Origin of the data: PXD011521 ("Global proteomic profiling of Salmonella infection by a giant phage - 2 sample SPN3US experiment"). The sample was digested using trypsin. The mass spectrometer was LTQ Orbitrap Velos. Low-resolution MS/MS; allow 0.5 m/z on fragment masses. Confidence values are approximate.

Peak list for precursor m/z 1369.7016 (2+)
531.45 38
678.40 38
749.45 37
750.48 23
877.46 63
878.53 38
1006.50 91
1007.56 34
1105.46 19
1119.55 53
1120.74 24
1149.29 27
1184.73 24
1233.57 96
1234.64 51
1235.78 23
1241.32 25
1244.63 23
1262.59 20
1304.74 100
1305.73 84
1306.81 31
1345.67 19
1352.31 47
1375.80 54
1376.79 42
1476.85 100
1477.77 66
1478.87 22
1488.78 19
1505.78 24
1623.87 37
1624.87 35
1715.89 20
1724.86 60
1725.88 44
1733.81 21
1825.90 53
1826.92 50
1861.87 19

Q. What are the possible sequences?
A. GTVLASGPTETTFTAANLEQAFSGVLR (0.99)

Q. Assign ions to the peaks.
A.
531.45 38 y5
678.40 38 y6
749.45 37 y7
750.48 23 y7 13C
877.46 63 y8
878.53 38 y8 13C
1006.50 91 y9
1007.56 34 y9 13C
1105.46 19 y21^2
1119.55 53 y10
1120.74 24 y10 13C
1149.29 27 y22^2
1184.73 24 y23^2
1233.57 96 y11
1234.64 51 y11 13C
1235.78 23 ?
1241.32 25 y24^2
1244.63 23 b13-H2O
1262.59 20 b13
1304.74 100 y12
1305.73 84 y12 13C
1306.81 31 ?
1345.67 19 b14-H2O
1352.31 47 ?
1375.80 54 y13
1376.79 42 y13 13C
1476.85 100 y14
1477.77 66 y14 13C
1478.87 22 ?
1488.78 19 ?
1505.78 24 b16
1623.87 37 y15
1624.87 35 y15 13C
1715.89 20 b18-NH3
1724.86 60 y16
1725.88 44 y16 13C
1733.81 21 ?
1825.90 53 y17
1826.92 50 y17 13C
1861.87 19 b19

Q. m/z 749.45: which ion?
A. m/z: 749.45 | Ion: y7 | Description: the last 7 residues (AFSGVLR), charge 1+